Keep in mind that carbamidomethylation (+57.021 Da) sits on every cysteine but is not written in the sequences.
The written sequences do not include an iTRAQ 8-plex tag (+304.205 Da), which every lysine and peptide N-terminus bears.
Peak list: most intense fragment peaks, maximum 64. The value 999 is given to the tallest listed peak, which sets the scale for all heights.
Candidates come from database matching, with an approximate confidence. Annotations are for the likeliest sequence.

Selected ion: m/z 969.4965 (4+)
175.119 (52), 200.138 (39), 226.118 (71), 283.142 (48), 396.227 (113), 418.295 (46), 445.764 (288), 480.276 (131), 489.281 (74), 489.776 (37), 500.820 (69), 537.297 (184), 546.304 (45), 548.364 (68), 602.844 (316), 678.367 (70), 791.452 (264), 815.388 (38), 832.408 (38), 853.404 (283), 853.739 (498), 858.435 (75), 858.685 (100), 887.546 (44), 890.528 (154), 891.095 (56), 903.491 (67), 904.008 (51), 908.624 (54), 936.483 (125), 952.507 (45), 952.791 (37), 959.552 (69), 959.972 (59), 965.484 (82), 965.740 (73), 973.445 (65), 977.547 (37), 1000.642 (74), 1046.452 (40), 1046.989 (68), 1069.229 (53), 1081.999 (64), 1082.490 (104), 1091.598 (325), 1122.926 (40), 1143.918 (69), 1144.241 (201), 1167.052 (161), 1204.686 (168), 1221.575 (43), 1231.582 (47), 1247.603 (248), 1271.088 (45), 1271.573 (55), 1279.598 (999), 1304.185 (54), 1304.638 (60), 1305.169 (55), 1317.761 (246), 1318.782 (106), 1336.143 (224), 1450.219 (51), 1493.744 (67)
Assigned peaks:
1279.598: y22^2+
853.739: y22^3+ isotope
1091.598: b9
853.404: y22^3+
791.452: b6
1247.603: y22-CH4SO^2+
1317.761: b11
1336.143: y23^2+
1204.686: b10
1167.052: y20^2+
890.528: b7
396.227: internal LPQG
226.118: internal PQ
678.367: b5
959.552: b8-H2O
1081.999: y18^2+
891.095: y23^3+
175.119: y1
283.142: y4^2+
1271.088: y22-NH3^2+
1221.575: y10
977.547: b8
Putative peptide: AGSGTIVSNILPQGIAFGM[Oxidation]FTRDPTESLEENFR
Confidence in the match: 90%
Mods: oxidation on M19
Theoretical neutral mass: 3873.9514 Da
Precursor mass error: +1.4 ppm
Share of listed intensity explained: 56%
Bond coverage: 12 of 32
Source protein: Uncharacterized protein (PTTT1_LOCUS9082, A0A8J9S1K2)
Residues: 271-303
Species: Phaeodactylum tricornutum
Neutral mass: 3873.957 Da
Order not shown by the fragments: A1-T5, P12-Q13, G14-I15, A16-D23, P24-E29, E30-F32

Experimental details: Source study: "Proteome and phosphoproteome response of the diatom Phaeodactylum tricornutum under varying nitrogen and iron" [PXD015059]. Organism of origin: Phaeodactylum tricornutum. Conditions of this sample: material: cells. The proteins underwent trypsin digestion. Note that the instrument was LTQ Orbitrap Velos.